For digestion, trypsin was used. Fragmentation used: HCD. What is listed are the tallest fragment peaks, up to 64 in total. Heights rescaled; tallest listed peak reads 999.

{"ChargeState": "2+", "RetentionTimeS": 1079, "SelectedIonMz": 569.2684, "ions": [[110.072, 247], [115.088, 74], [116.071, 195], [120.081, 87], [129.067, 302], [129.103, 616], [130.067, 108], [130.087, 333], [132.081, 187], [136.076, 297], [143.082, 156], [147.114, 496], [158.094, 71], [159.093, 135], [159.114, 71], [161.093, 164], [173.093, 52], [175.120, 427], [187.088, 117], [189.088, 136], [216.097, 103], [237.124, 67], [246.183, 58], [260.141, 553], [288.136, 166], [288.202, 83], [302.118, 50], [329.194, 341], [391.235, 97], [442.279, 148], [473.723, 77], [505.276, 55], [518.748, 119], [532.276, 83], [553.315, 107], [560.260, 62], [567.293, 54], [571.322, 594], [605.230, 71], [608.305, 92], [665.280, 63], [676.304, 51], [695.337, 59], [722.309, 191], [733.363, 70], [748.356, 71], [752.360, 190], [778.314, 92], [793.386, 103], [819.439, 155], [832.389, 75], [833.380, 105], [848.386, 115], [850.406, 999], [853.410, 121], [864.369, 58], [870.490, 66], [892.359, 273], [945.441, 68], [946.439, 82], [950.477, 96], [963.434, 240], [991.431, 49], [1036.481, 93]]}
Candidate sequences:
1) TWGGQPENVK with a sodium ion in place of a proton (+21.982 Da); the site is not settled - fairly high
Identified fragments: y1-H2O 129.10 | y1-NH3 130.09 | y1 147.11 | imm(W) 159.09 | y2 246.18 | a2 260.14 | b2 288.14 | y9++ 518.75 | y5 608.31 | b7 778.31 | y7 793.39 | y8-NH3 833.38 | y8 850.41 | a8 864.37 | b8 892.36 | a9 963.43 | b9 991.43 | y9 1036.48